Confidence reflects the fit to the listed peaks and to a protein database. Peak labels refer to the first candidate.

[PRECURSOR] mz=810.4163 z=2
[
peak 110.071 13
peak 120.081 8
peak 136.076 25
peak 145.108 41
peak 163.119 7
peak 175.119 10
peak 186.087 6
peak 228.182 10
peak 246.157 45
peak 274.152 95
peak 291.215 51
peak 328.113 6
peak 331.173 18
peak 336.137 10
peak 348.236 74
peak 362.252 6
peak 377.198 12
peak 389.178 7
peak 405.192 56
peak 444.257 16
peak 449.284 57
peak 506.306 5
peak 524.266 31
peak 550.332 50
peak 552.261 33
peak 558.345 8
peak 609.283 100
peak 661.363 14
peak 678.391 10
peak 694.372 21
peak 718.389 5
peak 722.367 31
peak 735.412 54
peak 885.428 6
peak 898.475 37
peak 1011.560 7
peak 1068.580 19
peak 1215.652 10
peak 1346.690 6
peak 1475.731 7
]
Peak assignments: 291.215 = y1 +K(itraq4) | 348.236 = y2 +G | 449.284 = y3 +T | 550.332 = y4 +T | 678.391 = y5 +Q | 735.412 = y6 +G | 898.475 = y7 +Y | 1011.560 = y8 +L | 1068.580 = y9 +G | 1215.652 = y10 +F | 1346.690 = y11 +M | 274.152 = b1 +(itraq4)-E | 405.192 = b2 +M | 552.261 = b3 +F | 609.283 = b4 +G | 722.367 = b5 +L | 885.428 = b6 +Y | 661.363 = y5-NH3 | 718.389 = y6-NH3 | 246.157 = a1 | 377.198 = a2 | 524.266 = a3 | 694.372 = a5 | 186.087 = int GQ | 336.137 = int MFG | 120.081 = imm(F) | 136.076 = imm(Y) | 145.108 = tag ion
Candidate peptides:
#1 (itraq4)-EMFGLYGQTTGK(itraq4) | 99%
Molecular formula: C67[13C]6H114N16[15N]2O21S; Calculated monoisotopic mass: 1618.8269 Da; Backbone bonds with an ion: 11 of 11; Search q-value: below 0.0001; Neutral mass: 1618.818 Da

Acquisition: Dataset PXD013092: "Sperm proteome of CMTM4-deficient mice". Sample species: Mus musculus. Recorded for this sample: material: sperm; itraq mix: Cmtm4 knockout and wild type. For digestion, trypsin was used. Recorded on Q Exactive.